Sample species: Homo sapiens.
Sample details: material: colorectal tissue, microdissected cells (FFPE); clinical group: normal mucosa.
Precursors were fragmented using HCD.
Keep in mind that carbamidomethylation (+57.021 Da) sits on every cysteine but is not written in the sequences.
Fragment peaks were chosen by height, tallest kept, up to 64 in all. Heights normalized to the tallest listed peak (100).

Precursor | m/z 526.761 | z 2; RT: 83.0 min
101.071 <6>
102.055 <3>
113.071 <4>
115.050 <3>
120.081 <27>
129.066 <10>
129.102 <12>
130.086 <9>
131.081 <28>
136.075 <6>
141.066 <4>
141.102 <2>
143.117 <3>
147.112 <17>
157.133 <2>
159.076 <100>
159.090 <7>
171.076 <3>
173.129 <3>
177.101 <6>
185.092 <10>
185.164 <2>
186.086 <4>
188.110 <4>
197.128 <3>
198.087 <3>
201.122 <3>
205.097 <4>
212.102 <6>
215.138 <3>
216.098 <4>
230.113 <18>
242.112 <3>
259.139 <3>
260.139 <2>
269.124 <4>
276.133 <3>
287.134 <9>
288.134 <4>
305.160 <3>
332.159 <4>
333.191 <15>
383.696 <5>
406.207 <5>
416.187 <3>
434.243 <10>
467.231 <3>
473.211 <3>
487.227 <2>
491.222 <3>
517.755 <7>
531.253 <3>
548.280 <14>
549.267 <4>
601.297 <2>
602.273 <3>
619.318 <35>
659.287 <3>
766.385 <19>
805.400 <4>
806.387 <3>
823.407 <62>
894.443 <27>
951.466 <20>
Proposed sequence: TGAGFANTWK
Confidence in the match: 0.99
Runners-up: none found
Modifications: none | Share of listed intensity explained: 85% | Protein: Mucin-2 (MUC2, Q02817) | Species: Homo sapiens | Observed mass: 1051.507 Da | Residues whose order the peaks leave open: N7-T8
Ion assignments:
m/z 101.07: int. GA-CO
m/z 120.08: imm(F)
m/z 129.07: int. GA
m/z 129.10: y1-H2O
m/z 130.09: y1-NH3
m/z 131.08: a2
m/z 141.07: b2-H2O
m/z 147.11: y1
m/z 159.08: b2
m/z 159.09: imm(W)
m/z 177.10: int. GF-CO
m/z 186.09: int. AN
m/z 198.09: int. NT-H2O
m/z 205.10: int. GF
m/z 212.10: b3-H2O
m/z 216.10: int. NT
m/z 230.11: b3
m/z 259.14: a4
m/z 260.14: int. TW-CO
m/z 269.12: b4-H2O
m/z 276.13: int. AGF
m/z 287.13: b4
m/z 288.13: int. TW
m/z 333.19: y2
m/z 383.70: y6^2
m/z 416.19: b5-H2O
m/z 467.23: y9-H2O^2
m/z 473.21: int. ANTW
m/z 487.23: b6-H2O
m/z 517.76: parent-H2O^2
m/z 531.25: y4-NH3
m/z 548.28: y4
m/z 619.32: y5
m/z 766.39: y6
m/z 805.40: y7-H2O
m/z 806.39: y7-NH3
m/z 823.41: y7
m/z 894.44: y8
m/z 951.47: y9